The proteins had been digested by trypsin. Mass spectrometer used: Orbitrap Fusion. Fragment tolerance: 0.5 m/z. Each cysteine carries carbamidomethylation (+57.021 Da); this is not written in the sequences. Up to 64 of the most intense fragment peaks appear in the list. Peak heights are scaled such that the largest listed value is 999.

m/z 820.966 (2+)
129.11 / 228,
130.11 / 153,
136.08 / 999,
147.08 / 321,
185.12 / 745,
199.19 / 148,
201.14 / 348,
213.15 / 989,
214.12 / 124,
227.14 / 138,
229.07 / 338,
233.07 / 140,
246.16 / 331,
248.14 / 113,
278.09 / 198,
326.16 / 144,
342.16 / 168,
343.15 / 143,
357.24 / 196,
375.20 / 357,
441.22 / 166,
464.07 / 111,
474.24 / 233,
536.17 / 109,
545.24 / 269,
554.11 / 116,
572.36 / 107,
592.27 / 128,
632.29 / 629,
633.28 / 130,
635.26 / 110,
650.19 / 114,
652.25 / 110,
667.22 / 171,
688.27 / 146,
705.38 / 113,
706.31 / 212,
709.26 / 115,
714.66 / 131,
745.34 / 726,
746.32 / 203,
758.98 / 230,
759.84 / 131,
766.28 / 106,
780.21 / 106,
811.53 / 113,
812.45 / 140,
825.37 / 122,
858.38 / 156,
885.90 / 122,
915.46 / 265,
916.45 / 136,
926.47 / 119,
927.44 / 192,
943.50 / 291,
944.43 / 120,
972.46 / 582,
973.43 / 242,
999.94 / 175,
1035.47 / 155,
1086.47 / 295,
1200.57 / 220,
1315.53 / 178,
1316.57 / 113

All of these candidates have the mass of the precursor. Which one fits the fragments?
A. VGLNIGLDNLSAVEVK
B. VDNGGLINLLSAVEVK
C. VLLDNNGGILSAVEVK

Choice C (VLLDNNGGILSAVEVK).

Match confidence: 0.99
Fragment annotation:
147.08 y1
246.16 y2
375.20 y3
474.24 y4
545.24 y5
632.29 y6
745.34 y7
858.38 y8
915.46 y9
972.46 y10
1086.47 y11
1200.57 y12
1315.53 y13
213.15 b2
326.16 b3
441.22 b4
129.11 y1-H2O
229.07 y2-NH3
652.25 b6-NH3
709.26 b7-NH3
766.28 b8-NH3
185.12 a2
633.28 y6 iso1
746.32 y7 iso1
916.45 y9 iso1
973.43 y10 iso1
1316.57 y13 iso1